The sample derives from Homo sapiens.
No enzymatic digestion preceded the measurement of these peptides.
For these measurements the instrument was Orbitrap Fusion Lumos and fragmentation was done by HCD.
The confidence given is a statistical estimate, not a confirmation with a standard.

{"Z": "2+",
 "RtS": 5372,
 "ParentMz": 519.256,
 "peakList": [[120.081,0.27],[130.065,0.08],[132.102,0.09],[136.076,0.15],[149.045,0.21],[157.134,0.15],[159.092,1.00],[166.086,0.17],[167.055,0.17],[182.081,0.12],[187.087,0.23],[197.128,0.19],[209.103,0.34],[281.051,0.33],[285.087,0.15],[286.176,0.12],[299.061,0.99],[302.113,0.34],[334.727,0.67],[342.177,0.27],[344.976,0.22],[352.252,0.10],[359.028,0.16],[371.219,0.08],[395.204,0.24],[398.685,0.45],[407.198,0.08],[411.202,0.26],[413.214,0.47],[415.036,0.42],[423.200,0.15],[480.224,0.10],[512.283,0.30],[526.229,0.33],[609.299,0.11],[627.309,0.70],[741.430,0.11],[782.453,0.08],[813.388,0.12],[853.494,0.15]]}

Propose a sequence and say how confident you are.
(-17.03)-QLWDVAHSV - 99%

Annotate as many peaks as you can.
159.092: Imm-W | 627.309: y6 | 413.214: y4 | 526.229: b4 | 512.283: y5 | 342.177: y3 | 411.202: b3 | 395.204: y4-H2O | 197.128: a2 | 423.200: int. DVAH | 813.388: y7 | 609.299: y6-H2O | 407.198: y7(2+)

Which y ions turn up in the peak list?
y3, y4, y5, y6 and y7.